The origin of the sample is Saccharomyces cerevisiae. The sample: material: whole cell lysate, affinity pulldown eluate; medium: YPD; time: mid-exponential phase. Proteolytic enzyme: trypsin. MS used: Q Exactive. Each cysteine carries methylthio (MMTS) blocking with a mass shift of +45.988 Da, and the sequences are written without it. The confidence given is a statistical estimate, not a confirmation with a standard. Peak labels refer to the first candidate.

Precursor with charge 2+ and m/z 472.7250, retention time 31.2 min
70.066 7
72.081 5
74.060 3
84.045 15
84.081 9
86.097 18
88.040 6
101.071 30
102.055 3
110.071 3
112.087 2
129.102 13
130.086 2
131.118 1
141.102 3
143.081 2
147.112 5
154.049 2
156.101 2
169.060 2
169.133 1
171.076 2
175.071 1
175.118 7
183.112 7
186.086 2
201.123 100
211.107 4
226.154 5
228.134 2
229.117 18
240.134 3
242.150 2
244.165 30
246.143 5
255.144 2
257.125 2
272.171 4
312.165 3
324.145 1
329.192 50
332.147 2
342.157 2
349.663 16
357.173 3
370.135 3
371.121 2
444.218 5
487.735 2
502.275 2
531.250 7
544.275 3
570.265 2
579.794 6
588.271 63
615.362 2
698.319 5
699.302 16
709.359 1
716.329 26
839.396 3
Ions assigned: imm P (70.066), imm Q-NH3 (84.045), imm L/I (86.097), a1 (88.040), imm Q (101.071), imm R-NH3 (112.087), y1 (175.118), internal QG (186.086), a2 (201.123), b2-H2O (211.107), b2 (229.117), internal LQ (242.150), y2-NH3 (255.144), y5-H2O(2+) (257.125), y2 (272.171), y3-NH3 (312.165), y3 (329.192), y7-H2O(2+) (349.663), b3 (357.173), y4 (444.218), y5 (531.250), y6-H2O (570.265), y6 (588.271), y7-H2O (698.319), y7-NH3 (699.302), y7 (716.329)
Best match: DLQGSDGPR
Assignment confidence: near certain
Not ruled out: nothing close
Mods: none | Error: -0.5 ppm | Protein match: E3 ubiquitin-protein ligase RSP5 (RSP5, P39940) | Position in protein: 750-758